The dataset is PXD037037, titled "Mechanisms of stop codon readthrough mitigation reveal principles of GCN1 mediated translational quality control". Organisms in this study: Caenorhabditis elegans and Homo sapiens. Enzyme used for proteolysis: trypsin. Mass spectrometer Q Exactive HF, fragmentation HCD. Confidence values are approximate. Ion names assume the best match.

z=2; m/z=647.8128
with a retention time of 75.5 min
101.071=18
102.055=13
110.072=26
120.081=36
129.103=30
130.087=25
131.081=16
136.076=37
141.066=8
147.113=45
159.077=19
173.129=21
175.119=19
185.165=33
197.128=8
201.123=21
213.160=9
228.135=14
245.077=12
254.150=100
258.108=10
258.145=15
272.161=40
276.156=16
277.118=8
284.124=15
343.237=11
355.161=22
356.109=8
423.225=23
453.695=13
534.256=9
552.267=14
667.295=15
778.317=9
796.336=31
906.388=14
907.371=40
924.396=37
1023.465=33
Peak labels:
254.150: b3-H2O
147.113: y1
907.371: y7-NH3
272.161: b3
924.396: y7
120.081: imm F
1023.465: y8
185.165: internal-LV-CO
796.336: y6
129.103: y1-H2O
130.087: y1-NH3
423.225: y3
173.129: internal-SL-CO
201.123: internal-SL
159.077: b2
101.071: imm Q
131.081: a2
276.156: y2
258.145: y2-H2O
667.295: y5
906.388: y7-H2O
228.135: internal-VQ
552.267: y4
102.055: imm E
453.695: y7-H2O^2
245.077: internal-ED
258.108: internal-QE
213.160: internal-LV
534.256: y4-H2O
277.118: internal-EF
141.066: b2-H2O
Peptide call: ASLVQEDEFEK
Probability correct: 99%
Chemical formula: C56H87N13O22; Monoisotopic mass: 1293.6089 Da; Error: +1.7 ppm; Matched intensity: 83%; Backbone bonds with an ion: 9 of 10; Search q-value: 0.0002; From protein: Arrestin C-terminal-like domain-containing protein (arrd-25, Q17624); Location: 127-137; Species: Caenorhabditis elegans; Order not shown by the fragments: A1-S2